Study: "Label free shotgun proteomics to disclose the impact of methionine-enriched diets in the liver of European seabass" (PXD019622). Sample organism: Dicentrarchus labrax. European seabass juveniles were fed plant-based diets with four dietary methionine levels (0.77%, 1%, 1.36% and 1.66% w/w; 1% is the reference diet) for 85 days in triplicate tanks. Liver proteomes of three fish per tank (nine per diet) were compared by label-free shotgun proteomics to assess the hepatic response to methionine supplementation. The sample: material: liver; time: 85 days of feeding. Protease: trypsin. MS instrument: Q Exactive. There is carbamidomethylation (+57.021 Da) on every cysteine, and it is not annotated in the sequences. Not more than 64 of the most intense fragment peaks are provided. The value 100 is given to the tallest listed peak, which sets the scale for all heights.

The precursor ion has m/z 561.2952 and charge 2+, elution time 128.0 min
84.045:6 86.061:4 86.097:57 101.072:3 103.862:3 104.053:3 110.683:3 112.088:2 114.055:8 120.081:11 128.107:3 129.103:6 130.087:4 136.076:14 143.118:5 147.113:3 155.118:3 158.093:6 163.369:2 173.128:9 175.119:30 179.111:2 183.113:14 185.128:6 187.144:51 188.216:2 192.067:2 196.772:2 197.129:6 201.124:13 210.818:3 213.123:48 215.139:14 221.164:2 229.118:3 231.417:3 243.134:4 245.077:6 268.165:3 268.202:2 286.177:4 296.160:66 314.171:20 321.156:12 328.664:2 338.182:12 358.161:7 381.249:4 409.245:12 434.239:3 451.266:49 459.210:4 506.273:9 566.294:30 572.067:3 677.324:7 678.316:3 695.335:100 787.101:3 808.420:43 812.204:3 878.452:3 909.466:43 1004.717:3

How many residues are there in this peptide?
9 amino acid residues.

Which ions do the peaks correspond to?
y1+	175.119
y2+	338.182
y3+	451.266
y4+	566.294
y5+	695.335
y6+	808.420
y7+	909.466
b1+	114.055
b2+	213.123
b3+	314.171
y1-NH3+	158.093
y2-NH3+	321.156
y3-NH3+	434.239
y5-H2O+	677.324
b3-H2O+	296.160
b4-H2O+	409.245
a1+	86.061
a2+	185.128
a3+	286.177
internal VT-CO	173.128
internal VT-H2O	183.113
internal TI-CO	187.144
internal TI-H2O	197.129
internal VT	201.124
internal TI	215.139
internal DL	229.118
internal IE	243.134
internal ED	245.077
internal IED	358.161
internal TIED	459.210
imm. E-H2O	84.045
imm. L/I	86.097
imm. R-NH3	112.088
imm. Y	136.076

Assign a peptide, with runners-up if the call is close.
{"[Acetyl]-AVTIEDLYR": "99%"}

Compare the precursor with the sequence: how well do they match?
The deviation from the calculated m/z of 561.2955 is -0.5 ppm.

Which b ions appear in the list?
b1, b2 and b3.

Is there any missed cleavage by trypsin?
Zero missed sites.

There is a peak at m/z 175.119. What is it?
mz=175.119; ion=y1+; description=the last residue (R), charge 1+